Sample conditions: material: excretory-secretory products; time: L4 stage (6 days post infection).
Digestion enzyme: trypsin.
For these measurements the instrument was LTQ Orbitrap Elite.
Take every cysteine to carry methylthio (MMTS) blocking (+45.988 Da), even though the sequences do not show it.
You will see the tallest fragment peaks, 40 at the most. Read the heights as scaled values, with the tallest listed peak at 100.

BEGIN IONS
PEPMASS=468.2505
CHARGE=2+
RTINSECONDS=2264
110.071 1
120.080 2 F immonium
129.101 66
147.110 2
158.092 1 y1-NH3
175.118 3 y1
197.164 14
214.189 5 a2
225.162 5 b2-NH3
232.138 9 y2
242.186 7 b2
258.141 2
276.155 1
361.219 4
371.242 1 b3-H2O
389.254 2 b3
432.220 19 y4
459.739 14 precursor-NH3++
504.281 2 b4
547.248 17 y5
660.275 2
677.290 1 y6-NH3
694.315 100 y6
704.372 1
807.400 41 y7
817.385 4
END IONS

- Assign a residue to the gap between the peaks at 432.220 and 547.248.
  Between the peaks lies a gap of 115.028, matching aspartate (D), for which the residue mass is 115.027.

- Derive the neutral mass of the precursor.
  934.486 Da, i.e. (m/z − 1.00728) × 2.

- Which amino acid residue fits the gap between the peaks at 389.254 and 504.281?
  Measured gap 115.027 versus residue mass 115.027: a match to aspartate (D).

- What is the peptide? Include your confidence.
  KIFDAEGR
Confidence in the match: confident

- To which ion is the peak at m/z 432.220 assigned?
  m/z 432.220 represents y4, namely the last 4 residues (AEGR), charge 1+.

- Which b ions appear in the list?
  b2, b3 and b4.

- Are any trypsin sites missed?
  Missed cleavage count: 1; located after K1.

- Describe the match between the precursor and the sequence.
  theoretical_mz=468.2509; error=-0.8 ppm.